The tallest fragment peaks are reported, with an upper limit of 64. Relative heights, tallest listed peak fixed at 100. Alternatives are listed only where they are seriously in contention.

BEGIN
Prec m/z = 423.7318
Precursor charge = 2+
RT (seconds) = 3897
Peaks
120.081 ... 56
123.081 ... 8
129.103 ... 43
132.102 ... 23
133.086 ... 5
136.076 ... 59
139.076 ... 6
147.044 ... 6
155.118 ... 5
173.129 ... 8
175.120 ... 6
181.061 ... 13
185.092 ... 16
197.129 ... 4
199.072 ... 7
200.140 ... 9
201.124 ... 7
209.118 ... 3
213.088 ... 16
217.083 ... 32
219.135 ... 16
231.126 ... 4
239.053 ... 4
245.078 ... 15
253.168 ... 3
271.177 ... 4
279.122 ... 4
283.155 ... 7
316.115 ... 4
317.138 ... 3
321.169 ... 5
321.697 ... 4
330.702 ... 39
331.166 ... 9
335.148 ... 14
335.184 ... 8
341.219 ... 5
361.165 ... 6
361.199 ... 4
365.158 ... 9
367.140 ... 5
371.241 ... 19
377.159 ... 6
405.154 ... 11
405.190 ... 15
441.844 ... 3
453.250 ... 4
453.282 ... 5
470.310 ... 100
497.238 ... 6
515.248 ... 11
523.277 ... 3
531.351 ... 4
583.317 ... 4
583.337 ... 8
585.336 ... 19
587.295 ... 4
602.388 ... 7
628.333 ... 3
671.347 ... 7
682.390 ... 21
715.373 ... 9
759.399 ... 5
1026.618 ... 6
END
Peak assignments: [(132.102, "y1"), (219.135, "y2"), (531.351, "y5"), (602.388, "y6"), (245.078, "b2"), (316.115, "b3"), (515.248, "b5"), (628.333, "b6"), (201.124, "y2-H2O"), (497.238, "b5-H2O"), (217.083, "a2")]
Rank 1: DEAKALSL
Assignment confidence: almost certain
Molecular formula: C36H63N9O14 | Theoretical neutral mass: 845.4494 Da | Neutral mass: 845.449 Da

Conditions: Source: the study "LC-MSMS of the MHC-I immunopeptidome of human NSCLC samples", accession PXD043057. The sample comes from Homo sapiens. Protease treatment was omitted before the peptides were measured. Instrument for these spectra: orbitrap.